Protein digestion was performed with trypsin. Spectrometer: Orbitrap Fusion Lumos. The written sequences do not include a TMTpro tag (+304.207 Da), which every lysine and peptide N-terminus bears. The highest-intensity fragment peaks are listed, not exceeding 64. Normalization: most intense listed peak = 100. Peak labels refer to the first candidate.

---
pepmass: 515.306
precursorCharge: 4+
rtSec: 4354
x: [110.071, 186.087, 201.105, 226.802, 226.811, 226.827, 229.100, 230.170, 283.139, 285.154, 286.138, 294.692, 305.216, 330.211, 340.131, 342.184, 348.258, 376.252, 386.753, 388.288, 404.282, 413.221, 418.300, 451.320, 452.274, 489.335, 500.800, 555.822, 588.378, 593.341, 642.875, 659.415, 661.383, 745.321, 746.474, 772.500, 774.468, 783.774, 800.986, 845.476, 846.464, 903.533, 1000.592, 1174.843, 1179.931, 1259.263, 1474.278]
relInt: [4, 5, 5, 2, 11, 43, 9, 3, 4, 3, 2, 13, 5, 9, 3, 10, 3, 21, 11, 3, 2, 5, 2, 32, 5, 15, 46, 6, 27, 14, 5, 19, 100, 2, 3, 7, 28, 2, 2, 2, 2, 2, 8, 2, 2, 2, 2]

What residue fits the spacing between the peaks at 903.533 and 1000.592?
The gap equals 97.059 and corresponds to proline (P), which has a residue mass of 97.053.

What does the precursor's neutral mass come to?
2057.195 Da; that is (m/z − 1.00728) times 4.

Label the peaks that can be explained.
451.320 (y1 +K) | 588.378 (y2 +H) | 294.692 (y2^2+) | 659.415 (y3 +A) | 330.211 (y3^2+) | 772.500 (y4 +L) | 386.753 (y4^2+) | 903.533 (y5 +M) | 452.274 (y5^2+) | 1000.592 (y6 +P) | 500.800 (y6^2+) | 593.341 (y8^2+ +GQ) | 642.875 (y9^2+ +V) | 376.252 (b1 +A) | 489.335 (b2 +I) | 661.383 (b4 +GD) | 774.468 (b5 +I) | 348.258 (a1) | 746.474 (a5) | 186.087 (internal GQ) | 201.105 (internal PM-CO) | 229.100 (internal PM) | 283.139 (internal GQP) | 285.154 (internal VGQ) | 286.138 (internal IGD) | 342.184 (internal PML) | 413.221 (internal PMLA) | 110.071 (imm H) | 305.216 (whole tag)

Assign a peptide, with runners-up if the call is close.
AIGDIVGQPMLAHK
Confidence: 99%
Alternative assignments: none close

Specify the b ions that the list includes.
b1, b2, b4 and b5.

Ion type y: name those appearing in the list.
y1, y2, y3, y4, y5, y6, y8 and y9.

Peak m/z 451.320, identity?
The peak at m/z 451.320 belongs to y1, i.e. the last residue (K), charge 1+.

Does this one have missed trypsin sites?
No site was missed.